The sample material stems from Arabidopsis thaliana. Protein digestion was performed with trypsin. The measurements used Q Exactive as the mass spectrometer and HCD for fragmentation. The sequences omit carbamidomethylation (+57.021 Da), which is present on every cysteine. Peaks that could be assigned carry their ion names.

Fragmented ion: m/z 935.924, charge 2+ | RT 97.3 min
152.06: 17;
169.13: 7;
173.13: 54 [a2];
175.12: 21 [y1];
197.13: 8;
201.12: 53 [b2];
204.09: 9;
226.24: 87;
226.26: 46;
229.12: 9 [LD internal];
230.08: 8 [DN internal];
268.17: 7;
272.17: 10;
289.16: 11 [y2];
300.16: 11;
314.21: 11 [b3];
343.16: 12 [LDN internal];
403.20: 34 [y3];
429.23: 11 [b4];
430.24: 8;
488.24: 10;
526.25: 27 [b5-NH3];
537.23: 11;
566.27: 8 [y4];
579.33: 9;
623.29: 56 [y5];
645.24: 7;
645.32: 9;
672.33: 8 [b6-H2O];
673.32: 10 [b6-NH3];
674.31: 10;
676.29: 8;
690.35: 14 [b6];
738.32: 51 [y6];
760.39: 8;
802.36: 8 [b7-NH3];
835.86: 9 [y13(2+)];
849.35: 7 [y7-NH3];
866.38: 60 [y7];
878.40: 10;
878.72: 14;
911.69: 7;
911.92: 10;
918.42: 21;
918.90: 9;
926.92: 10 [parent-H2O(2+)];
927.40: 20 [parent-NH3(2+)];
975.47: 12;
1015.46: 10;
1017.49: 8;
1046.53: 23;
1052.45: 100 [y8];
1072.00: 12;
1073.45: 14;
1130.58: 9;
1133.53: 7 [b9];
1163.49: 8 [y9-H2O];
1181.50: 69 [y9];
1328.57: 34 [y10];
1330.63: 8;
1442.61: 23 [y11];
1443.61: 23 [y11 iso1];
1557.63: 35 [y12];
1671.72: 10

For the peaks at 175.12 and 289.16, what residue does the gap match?
Subtraction gives 114.04, which matches the residue mass of asparagine (N) (114.04).

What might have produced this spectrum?
SLLDNFEWQDGYNNR (prob. 99%)

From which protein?
Beta-glucosidase 22 (BGLU22, Q9C8Y9), residues 469 to 483; it is shared, with other genes numbering 2.